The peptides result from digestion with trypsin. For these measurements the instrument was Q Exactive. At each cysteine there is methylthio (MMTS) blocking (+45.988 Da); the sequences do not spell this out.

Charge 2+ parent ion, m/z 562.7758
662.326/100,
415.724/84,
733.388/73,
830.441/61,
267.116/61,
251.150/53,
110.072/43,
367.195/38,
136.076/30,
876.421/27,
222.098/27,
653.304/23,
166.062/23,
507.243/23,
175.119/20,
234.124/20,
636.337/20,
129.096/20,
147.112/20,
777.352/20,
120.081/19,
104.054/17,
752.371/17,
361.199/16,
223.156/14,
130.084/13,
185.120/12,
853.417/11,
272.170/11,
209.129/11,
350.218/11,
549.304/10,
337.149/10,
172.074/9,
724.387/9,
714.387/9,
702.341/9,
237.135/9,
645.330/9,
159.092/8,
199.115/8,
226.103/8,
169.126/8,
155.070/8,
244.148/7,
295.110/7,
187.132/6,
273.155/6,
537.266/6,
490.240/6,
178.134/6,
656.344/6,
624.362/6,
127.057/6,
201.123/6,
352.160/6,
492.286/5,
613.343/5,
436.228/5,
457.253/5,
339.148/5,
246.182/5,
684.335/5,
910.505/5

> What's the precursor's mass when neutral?
It comes to 1123.537 Da, via (m/z − 1.00728) × 2.

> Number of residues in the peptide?
Residue count: 10.

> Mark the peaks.
104.054 (imm. M); 120.081 (imm. F); 130.084 (y1-NH3); 136.076 (imm. Y); 147.112 (y1); 267.116 (a2); 295.110 (b2); 367.195 (y7++); 415.724 (y8++); 492.286 (y4); 537.266 (internal PPSGPT); 549.304 (y5); 636.337 (y6); 733.388 (y7); 830.441 (y8)

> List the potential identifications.
MYPPSGPTFK (0.99)

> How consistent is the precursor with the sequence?
Using the theoretical m/z of 562.7759, one obtains an error of -0.2 ppm.